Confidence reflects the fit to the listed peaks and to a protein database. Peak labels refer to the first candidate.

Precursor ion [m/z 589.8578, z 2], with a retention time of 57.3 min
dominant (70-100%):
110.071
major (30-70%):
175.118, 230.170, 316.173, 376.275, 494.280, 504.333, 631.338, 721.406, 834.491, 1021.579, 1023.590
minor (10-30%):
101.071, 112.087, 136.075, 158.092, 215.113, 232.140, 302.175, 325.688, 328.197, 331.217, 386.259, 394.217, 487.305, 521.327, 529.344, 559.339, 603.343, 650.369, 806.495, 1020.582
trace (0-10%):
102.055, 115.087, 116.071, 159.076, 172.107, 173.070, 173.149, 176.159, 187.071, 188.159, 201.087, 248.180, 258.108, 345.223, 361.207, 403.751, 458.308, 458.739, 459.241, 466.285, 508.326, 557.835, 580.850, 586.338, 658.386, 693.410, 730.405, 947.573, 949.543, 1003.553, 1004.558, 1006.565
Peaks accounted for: 175.12 = y1 +R | 232.14 = y2 +G | 345.22 = y3 +L | 458.31 = y4 +L | 529.34 = y5 +A | 658.39 = y6 +E | 508.33 = y7++ +K[TMT6plex] | 521.33 = b2 +YK[TMT6plex] | 650.37 = b3 +E | 721.41 = b4 +A | 361.21 = b4++ | 834.49 = b5 +L | 947.57 = b6 +L | 158.09 = y1-NH3 | 215.11 = y2-NH3 | 328.20 = y3-NH3 | 693.41 = a4 | 806.50 = a5 | 580.85 = precursor-H2O++ | 102.06 = imm E | 112.09 = imm R-NH3 | 136.08 = imm Y | 230.17 = cleaved tag
Peptide matches:
- YK[TMT6plex]EALLGR - near certain
Molecular formula: C51[13C]4H92N13[15N]O14
Matched intensity: 38%
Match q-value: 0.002
Source protein: Rho GDP-dissociation inhibitor 1 (Arhgdia, Q99PT1)
Location: 51-58

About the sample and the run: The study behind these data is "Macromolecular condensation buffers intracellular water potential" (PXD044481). Species: Mus musculus. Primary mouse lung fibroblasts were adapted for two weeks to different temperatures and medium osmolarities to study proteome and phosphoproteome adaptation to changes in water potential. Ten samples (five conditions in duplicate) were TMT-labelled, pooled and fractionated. Experimental condition: material: primary lung fibroblasts; tmt channels: control, hypoosmotic, hyperosmotic, low temperature, high temperature (duplicates) mixed in one run. Digestion was done with trypsin. Which instrument and fragmentation? Q Exactive and HCD.